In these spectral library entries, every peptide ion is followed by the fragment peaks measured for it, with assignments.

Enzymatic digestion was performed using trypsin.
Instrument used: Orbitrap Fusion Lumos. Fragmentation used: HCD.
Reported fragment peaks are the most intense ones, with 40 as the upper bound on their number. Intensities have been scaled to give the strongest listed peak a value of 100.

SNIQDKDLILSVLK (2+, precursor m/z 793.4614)
{1271.761, 13%} y11
{1254.740, 8%} y11-NH3
{1209.651, 7%} b11-H2O
{1143.702, 25%} y10
{1028.676, 15%} y9
{1027.546, 19%} b9
{914.461, 19%} b8
{900.579, 18%} y8
{801.378, 12%} b7
{785.552, 10%} y7
{784.956, 12%} parent-NH3(2+)
{692.927, 19%} y12(2+)
{672.468, 10%} y6
{627.876, 14%} y11-NH3(2+)
{627.379, 9%} y11-H2O(2+)
{605.330, 9%} b11-H2O(2+)
{559.384, 22%} y5
{446.299, 27%} y4
{443.227, 7%} b4
{359.267, 14%} y3
{357.178, 8%} int(IQD)
{332.195, 7%}
{315.168, 29%} b3
{270.146, 8%}
{260.198, 56%} y2
{242.187, 9%} y2-H2O
{242.151, 12%} int(IQ)
{235.108, 10%}
{207.113, 18%}
{202.083, 100%} b2
{201.124, 7%} int(LS)
{185.056, 10%} b2-NH3
{175.120, 8%}
{159.092, 7%}
{147.113, 45%} y1
{136.076, 20%}
{130.087, 21%} y1-NH3
{129.103, 45%} y1-H2O
{120.081, 21%}
{110.072, 10%}
Chance of being right: 99%

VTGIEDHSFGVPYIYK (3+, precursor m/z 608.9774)
{1202.549, 8%}
{1073.568, 19%} y9
{1043.481, 23%} b10
{986.536, 14%} y8
{944.423, 8%}
{942.433, 23%}
{863.429, 78%} y15(2+)
{854.424, 11%} y15-H2O(2+)
{839.467, 14%} y7
{816.460, 7%}
{812.906, 100%} y14(2+)
{803.900, 10%} y14-H2O(2+)
{784.395, 10%} y13(2+)
{727.852, 14%} y12(2+)
{683.378, 59%} y5
{663.332, 8%} y11(2+)
{653.292, 6%}
{639.275, 7%}
{605.818, 10%} y10(2+)
{588.348, 8%}
{552.243, 9%}
{524.248, 6%}
{517.311, 8%}
{423.262, 12%} y3
{374.209, 8%} int(PYI)
{342.193, 8%} y5(2+)
{310.177, 49%} y2
{261.124, 9%} int(PY)
{240.135, 11%} b3-H2O
{201.124, 45%} b2
{173.129, 77%} a2
{155.118, 7%}
{147.113, 16%} y1
{143.118, 8%}
{138.092, 8%}
{136.076, 14%} imm Y
{130.087, 7%} y1-NH3
{129.103, 14%} y1-H2O
{128.107, 38%}
{120.081, 7%} imm F
Chance of being right: 99%